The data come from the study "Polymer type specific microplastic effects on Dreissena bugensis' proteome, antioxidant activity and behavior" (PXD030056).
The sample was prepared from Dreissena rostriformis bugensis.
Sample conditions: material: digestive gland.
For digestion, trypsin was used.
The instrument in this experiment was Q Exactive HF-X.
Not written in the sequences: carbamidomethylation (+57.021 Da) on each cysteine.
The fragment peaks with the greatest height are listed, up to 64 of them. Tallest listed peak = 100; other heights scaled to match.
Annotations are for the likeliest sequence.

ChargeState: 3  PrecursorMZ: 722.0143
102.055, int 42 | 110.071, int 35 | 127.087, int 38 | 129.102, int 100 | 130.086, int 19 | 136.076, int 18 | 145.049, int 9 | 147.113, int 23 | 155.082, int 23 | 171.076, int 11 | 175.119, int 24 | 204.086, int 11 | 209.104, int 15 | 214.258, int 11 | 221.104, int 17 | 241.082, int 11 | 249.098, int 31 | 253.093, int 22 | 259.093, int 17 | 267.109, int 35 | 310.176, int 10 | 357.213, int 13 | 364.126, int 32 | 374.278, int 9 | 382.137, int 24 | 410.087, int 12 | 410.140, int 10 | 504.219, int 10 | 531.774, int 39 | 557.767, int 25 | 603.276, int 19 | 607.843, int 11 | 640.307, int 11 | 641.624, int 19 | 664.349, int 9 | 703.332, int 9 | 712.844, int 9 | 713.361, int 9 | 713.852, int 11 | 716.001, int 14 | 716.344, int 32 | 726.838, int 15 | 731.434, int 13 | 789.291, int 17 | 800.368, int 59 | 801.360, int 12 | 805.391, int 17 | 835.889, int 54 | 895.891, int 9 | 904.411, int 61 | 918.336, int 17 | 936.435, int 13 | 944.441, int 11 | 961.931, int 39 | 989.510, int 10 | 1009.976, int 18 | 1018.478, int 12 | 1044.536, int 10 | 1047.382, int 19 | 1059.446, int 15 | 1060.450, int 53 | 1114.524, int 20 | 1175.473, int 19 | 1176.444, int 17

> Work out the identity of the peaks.
- 175.119: y1
- 805.391: y7
- 531.774: y9++
- 726.838: y12++
- 800.368: y13++
- 835.889: y14++
- 904.411: y15++
- 961.931: y16++
- 641.624: y16+++
- 1018.478: y17++
- 357.213: b3
- 1044.536: y9-H2O
- 716.344: precursor-NH3+++
- 102.055: immonium E
- 110.071: immonium H
- 136.076: immonium Y

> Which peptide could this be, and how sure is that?
KLDHAFCTETRPYNQGAR
Estimated probability: 0.99
Lower-ranked matches: none in contention